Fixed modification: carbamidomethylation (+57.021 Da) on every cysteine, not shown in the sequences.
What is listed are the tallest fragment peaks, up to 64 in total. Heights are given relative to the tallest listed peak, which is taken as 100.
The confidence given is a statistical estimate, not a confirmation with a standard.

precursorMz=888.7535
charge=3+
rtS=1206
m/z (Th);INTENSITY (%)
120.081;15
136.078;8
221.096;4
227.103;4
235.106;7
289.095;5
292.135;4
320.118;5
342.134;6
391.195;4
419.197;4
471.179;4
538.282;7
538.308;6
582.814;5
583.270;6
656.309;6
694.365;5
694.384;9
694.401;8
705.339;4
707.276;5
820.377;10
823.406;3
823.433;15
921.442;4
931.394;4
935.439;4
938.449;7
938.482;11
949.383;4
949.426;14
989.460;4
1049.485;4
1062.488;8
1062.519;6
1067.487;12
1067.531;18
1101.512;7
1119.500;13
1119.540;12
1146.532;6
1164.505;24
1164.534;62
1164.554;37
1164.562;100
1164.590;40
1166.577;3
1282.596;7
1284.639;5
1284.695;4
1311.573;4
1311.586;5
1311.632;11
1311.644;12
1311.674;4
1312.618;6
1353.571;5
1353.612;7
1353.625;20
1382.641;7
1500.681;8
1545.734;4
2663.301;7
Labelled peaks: immonium F (120.08), immonium Y (136.08), a2 (235.11), a3 (292.14), b3 (320.12), a4 (391.20), b4 (419.20), y4 (538.31), y11(2+) (656.31), y6 (694.38), b6 (707.28), b7 (820.38), y7 (823.43), y8-17 (921.44), b8-18 (931.39), y8 (938.45), b8 (949.43), y9-18 (1049.49), b9 (1062.49), y9 (1067.49), b10-18 (1101.51), b10 (1119.50), y10-18 (1146.53), y10 (1164.55), b11 (1282.60), y11 (1311.63), b12 (1353.61), y12 (1382.64), b13 (1500.68), y13 (1545.73)
Assignment: DFGVCQLEIGYAFPEDEGVYSLR (confidence 99%)
PTMs: only the fixed ones | Calculated mass: 2663.2214 Da | Precursor mass error: +6.5 ppm | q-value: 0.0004 | Protein match: Ig-like domain-containing protein (A0A913I9R6) | Organism: Strongyloides stercoralis | Order taken from the database: D1-G3, C5-Q6, G18-V19, Y20-R23

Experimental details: Sample: Strongyloides stercoralis. Proteolytic enzyme: trypsin. Instrument for these spectra: TripleTOF 5600.